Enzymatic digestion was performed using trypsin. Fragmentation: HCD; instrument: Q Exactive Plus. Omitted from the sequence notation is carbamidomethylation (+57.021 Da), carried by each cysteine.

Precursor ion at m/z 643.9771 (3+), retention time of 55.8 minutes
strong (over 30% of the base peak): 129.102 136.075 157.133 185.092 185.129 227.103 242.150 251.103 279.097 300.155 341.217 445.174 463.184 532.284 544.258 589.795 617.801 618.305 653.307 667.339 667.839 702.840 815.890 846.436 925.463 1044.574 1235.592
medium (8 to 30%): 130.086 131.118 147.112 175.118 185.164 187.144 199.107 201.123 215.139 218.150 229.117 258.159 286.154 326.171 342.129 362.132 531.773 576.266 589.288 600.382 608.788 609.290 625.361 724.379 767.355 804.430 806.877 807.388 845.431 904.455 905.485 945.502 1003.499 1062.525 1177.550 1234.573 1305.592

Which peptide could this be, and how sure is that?
LADPEVAGN[Deamidated]HSEYQSLAK
Estimated probability: 0.99

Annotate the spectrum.
a2 (157.133), b2 (185.129), y15++ (815.890), imm Y (136.075), y12++ (653.307), b3 (300.155), y1-H2O (129.102), y13++ (702.840), y8 (925.463), y11 (1234.573), internal-DPE (342.129), y1 (147.112), y9 (1062.525), internal-PEV (326.171), y11-H2O++ 13C (609.290), y2-NH3 (201.123), y2 (218.150), y10 (1177.550), y1-NH3 (130.086), y11-H2O++ (608.788), y14++ (767.355), y15-H2O++ (806.877)

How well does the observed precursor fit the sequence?
Calculation gives m/z 643.9778, hence an error of -1.1 ppm.